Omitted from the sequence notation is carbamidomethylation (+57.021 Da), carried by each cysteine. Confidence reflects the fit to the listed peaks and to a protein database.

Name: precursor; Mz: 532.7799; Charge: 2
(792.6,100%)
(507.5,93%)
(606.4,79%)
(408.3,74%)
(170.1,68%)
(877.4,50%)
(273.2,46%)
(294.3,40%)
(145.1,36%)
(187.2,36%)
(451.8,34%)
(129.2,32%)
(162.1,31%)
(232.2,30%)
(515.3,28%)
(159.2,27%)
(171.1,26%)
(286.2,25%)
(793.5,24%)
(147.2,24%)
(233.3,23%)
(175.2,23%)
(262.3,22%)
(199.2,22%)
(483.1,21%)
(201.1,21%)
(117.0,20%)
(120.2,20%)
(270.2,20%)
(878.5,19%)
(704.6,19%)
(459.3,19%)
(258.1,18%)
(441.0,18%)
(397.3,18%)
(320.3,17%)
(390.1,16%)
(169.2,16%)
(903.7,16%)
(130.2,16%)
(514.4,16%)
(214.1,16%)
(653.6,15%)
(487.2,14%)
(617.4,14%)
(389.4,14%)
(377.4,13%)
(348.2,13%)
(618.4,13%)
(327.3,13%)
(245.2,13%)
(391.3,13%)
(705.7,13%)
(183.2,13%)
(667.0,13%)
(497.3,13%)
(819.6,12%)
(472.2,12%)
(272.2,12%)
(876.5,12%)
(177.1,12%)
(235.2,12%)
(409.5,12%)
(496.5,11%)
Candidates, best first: {"SGQWVVNFK": "99%"}
Monoisotopic mass: 1063.5451 Da
Explained intensity: 39%
Bond coverage: 7 of 8
Taxon: Deinococcus radiodurans
Neutral mass: 1063.545 Da
Stretches of unproven order: S1-G2
Fragment annotation: 120.2 immonium F; 129.2 y(1)-H2O; 145.1 b(2); 147.2 y(1); 159.2 immonium W; 245.2 a(3); 273.2 b(3); 294.3 y(2); 408.3 y(3); 459.3 b(4); 507.5 y(4); 606.4 y(5); 792.6 y(6); 793.5 y(6) M+1

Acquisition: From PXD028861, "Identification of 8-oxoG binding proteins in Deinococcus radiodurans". The sample analysed here came from Deinococcus radiodurans R1 = ATCC 13939 = DSM 20539. Sample conditions: strain: R1 (ATCC 13939); material: whole-cell lysate; genotype: wild type; treatment: 8-oxoG-modified RNA bait; medium: TGY; time: harvested at OD600 0.8; extract: RNA affinity pull-down eluate. Protease for the digest: trypsin. Ions fragmented via HCD. Expect fragment mass errors of up to 0.5 m/z.